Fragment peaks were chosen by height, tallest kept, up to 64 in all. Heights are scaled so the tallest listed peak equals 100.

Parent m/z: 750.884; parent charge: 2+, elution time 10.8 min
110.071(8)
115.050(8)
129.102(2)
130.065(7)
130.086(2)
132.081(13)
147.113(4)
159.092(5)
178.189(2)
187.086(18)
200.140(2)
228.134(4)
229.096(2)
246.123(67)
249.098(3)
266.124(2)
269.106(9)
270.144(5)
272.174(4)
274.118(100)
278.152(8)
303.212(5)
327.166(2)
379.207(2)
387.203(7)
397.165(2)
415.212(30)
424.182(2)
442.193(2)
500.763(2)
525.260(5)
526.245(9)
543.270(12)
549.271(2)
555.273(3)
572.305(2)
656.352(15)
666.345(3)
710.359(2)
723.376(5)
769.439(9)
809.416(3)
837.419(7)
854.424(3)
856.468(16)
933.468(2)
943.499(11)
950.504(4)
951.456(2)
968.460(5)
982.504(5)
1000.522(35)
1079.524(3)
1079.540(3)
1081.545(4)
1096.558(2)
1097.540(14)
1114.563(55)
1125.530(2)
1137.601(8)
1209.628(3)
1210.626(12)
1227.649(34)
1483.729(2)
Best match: SWLNGSSLLQHMK
Reliability: near certain, 99%
Formula: C66H105N19O19S
Calculated monoisotopic mass: 1499.7555 Da
Intensity explained: 79%
Backbone bonds with an ion: 11 of 12
Measured neutral mass: 1499.753 Da
Residues whose order the peaks leave open: S1-W2
Fragment ions:
110.071(8) <imm. H>
115.050(8) <unknown>
129.102(2) <y1-H2O>
130.065(7) <unknown>
130.086(2) <y1-NH3>
132.081(13) <unknown>
147.113(4) <y1>
159.092(5) <imm. W>
178.189(2) <unknown>
187.086(18) <unknown>
200.140(2) <internal LN-CO>
228.134(4) <internal LN>
229.096(2) <unknown>
246.123(67) <a2>
249.098(3) <unknown>
266.124(2) <internal QH>
269.106(9) <internal HM>
270.144(5) <unknown>
272.174(4) <unknown>
274.118(100) <b2>
278.152(8) <y2>
303.212(5) <unknown>
327.166(2) <unknown>
379.207(2) <internal LQH>
387.203(7) <b3>
397.165(2) <internal QHM>
415.212(30) <y3>
424.182(2) <unknown>
442.193(2) <unknown>
500.763(2) <y9 2+>
525.260(5) <y4-H2O>
526.245(9) <y4-NH3>
543.270(12) <y4>
549.271(2) <y10-NH3 2+>
555.273(3) <unknown>
572.305(2) <unknown>
656.352(15) <y5>
666.345(3) <unknown>
710.359(2) <unknown>
723.376(5) <unknown>
769.439(9) <y6>
809.416(3) <unknown>
837.419(7) <unknown>
854.424(3) <unknown>
856.468(16) <y7>
933.468(2) <unknown>
943.499(11) <y8>
950.504(4) <unknown>
951.456(2) <unknown>
968.460(5) <unknown>
982.504(5) <y9-H2O>
1000.522(35) <y9>
1079.524(3) <unknown>
1079.540(3) <unknown>
1081.545(4) <unknown>
1096.558(2) <y10-H2O>
1097.540(14) <y10-NH3>
1114.563(55) <y10>
1125.530(2) <unknown>
1137.601(8) <unknown>
1209.628(3) <y11-H2O>
1210.626(12) <y11-NH3>
1227.649(34) <y11>
1483.729(2) <unknown>

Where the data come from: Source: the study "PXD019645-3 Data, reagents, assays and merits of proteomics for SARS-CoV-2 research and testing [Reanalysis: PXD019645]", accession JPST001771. Sample conditions: material: cells. Protein digestion was performed with trypsin. For these measurements the instrument was Orbitrap Fusion Lumos.